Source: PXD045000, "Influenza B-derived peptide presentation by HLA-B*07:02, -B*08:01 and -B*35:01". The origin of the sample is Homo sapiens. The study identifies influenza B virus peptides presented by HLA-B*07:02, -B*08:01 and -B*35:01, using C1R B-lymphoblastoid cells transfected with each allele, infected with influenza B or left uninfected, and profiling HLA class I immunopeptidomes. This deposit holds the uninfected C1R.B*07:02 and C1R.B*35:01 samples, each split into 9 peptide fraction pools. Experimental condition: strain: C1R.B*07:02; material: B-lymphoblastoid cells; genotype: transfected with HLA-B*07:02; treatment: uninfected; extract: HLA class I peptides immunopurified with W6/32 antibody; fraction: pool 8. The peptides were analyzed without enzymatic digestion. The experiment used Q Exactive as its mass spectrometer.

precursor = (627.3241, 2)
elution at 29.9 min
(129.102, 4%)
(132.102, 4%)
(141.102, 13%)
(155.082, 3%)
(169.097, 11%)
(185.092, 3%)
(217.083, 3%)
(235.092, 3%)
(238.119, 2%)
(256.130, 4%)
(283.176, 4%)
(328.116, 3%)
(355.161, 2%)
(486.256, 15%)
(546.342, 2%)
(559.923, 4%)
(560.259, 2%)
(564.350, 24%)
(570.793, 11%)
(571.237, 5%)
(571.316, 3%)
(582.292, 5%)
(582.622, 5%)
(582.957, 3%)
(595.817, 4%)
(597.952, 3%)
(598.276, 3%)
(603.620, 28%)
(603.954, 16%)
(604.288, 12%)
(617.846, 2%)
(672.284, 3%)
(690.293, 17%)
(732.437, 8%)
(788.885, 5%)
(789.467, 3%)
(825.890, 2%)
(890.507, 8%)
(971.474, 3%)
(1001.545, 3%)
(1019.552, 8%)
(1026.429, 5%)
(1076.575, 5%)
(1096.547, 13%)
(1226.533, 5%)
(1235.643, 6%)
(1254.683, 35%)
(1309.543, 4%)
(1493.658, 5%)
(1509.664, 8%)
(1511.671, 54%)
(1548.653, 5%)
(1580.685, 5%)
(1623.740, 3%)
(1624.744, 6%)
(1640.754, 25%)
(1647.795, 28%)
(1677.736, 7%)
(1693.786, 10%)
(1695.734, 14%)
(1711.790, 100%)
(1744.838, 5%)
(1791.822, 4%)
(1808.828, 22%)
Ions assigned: b2 (155.08), y2-H2O (217.08), y2 (235.09), b3 (283.18), b6-H2O (546.34), b6 (564.35), y7-H2O (672.28), y7 (690.29), b8 (732.44), b9 (789.47), b10 (890.51), y10 (971.47), b11-H2O (1001.55), b11 (1019.55)
Peptide call: GPKPALPAGTEDT
P(correct): 0.90
Mods: none
Calculated mass: 1252.6299 Da
Precursor mass error: +3.0 ppm
Explained intensity: 14%
Cleavages seen: 7 of 12
Residues whose order the peaks leave open: G1-P2, P4-L6, P7-A8, D12-T13